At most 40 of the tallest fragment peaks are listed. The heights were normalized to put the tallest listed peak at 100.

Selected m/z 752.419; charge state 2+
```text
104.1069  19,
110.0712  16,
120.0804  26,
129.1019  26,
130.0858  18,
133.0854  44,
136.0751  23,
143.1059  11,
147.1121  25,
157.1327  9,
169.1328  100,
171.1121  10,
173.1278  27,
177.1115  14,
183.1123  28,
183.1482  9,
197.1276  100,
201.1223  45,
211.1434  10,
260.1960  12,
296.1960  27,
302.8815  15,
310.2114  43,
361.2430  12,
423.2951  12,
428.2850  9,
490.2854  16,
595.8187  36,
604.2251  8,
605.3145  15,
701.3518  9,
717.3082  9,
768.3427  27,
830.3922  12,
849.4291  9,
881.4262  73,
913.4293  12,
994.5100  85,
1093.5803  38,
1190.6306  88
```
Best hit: ISLPVILM(diox)DETLK
How sure: 90%
PTMs: dioxidation on M8; Formula: C67H118N14O22S; Calculated mass: 1502.8266 Da; Share of listed intensity explained: 78%; Backbone bonds with an ion: 11 of 12; Species: Mus musculus; Residues the ladder does not order: I1-S2
Annotation: y1 at 147.11; y2 at 260.20; y3 at 361.24; y4 at 490.29; y5 at 605.31; y6 at 768.34; y7 at 881.43; y8 at 994.51; y9 at 1093.58; y10 at 1190.63; y10²⁺ at 595.82; b2 at 201.12; y1-H2O at 129.10; y1-NH3 at 130.09; b2-H2O at 183.11; b3-H2O at 296.20; a2 at 173.13; int PV-CO at 169.13; int LP-CO at 183.15; int PV at 197.13; int LP at 211.14; int LPV at 310.21; int LPVI at 423.30; int PVILM(diox)D at 701.35

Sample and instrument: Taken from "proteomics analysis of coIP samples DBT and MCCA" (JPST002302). The analysed material came from Mus musculus. Recorded for this sample: genotype: wild type; treatment: anti-MCCA antibody pull-down. The proteins underwent trypsin digestion. MS2 spectra: HCD, acquired on Q Exactive.